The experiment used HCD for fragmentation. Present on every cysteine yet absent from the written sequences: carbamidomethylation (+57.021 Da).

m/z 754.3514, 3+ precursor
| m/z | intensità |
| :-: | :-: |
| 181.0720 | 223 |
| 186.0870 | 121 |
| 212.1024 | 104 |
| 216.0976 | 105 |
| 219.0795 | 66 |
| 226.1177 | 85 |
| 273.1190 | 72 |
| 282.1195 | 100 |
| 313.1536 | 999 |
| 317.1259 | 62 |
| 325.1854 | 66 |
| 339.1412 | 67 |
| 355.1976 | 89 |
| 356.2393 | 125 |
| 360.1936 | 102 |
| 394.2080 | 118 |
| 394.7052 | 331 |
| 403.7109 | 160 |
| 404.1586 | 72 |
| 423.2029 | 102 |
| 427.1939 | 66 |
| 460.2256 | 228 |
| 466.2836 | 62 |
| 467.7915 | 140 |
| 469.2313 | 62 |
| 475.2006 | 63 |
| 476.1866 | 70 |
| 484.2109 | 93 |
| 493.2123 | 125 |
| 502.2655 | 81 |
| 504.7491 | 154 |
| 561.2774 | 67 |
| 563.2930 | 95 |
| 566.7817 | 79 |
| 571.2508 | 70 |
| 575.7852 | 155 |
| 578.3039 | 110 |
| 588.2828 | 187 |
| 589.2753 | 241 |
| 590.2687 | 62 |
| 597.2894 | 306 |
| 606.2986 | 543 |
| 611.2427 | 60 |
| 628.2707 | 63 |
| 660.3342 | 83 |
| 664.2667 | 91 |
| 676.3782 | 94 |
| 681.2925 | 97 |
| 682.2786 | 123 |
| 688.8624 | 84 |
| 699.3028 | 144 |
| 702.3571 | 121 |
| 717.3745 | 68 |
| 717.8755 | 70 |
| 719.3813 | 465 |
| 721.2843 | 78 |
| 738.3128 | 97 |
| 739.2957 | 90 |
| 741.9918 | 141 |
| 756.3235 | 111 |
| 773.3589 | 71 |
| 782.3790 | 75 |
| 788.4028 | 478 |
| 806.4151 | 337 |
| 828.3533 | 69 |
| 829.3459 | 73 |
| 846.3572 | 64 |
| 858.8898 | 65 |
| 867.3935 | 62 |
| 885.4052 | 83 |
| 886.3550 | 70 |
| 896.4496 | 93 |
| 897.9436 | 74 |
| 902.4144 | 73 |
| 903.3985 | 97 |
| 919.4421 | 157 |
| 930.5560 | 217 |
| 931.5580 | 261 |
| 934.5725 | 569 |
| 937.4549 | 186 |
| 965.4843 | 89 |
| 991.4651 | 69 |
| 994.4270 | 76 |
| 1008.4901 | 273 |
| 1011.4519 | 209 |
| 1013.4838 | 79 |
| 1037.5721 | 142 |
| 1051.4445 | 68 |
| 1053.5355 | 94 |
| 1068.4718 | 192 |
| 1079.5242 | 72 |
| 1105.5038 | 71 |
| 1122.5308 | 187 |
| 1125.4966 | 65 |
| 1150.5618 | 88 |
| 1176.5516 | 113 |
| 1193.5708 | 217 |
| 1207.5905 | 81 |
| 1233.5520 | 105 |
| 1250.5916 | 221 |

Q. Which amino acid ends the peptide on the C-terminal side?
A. F (phenylalanine).

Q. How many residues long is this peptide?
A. Residues: 22.

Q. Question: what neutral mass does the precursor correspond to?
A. Applying (m/z − 1.00728) × 3 yields 2260.032 Da.

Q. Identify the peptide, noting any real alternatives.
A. [Carbamyl]-HTGPGILSMANAGPNTNGSQFF - 99%

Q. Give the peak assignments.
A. 313.1536 y2; 606.2986 b6; 788.4028 b8-H2O; 719.3813 b7; 806.4151 b8; 394.7052 b8-H2O 2+; 597.2894 b12 2+; 1008.4901 b10; 460.2256 b9-H2O 2+; 181.0720 b1; 1250.5916 b13; 1193.5708 b12; 1011.4519 y9; 1068.4718 y10; 588.2828 b6-H2O; 1122.5308 b11; 937.4549 b9; 403.7109 b8 2+; 919.4421 b9-H2O; 504.7491 b10 2+; 699.3028 y6; 493.2123 b5; 682.2786 y6-NH3; 186.0870 internal-AN; 1176.5516 b12-NH3; 578.3039 a6; 216.0976 internal-NT; 212.1024 internal-PN; 360.1936 b7 2+; 423.2029 y3-H2O; 282.1195 b2; 681.2925 y6-H2O; 484.2109 internal-PNTNG; 226.1177 internal-AGP; 994.4270 y9-NH3; 273.1190 internal-TNG; 404.1586 internal-SMAN; 773.3589 b16-NH3 2+; 1105.5038 b11-NH3; 1051.4445 y10-NH3; 339.1412 b3; 427.1939 internal-PNTN; 219.0795 internal-SM; 325.1854 internal-GPGI; 858.8898 b18-NH3 2+; 475.2006 b5-H2O; 469.2313 b9 2+; 317.1259 internal-MAN

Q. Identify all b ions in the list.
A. b1, b2, b3, b5, b6, b7, b8, b9, b10, b11, b12 and b13.

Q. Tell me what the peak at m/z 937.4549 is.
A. Peak at m/z 937.4549, assigned b9: the first 9 residues (HTGPGILSM), charge 1+.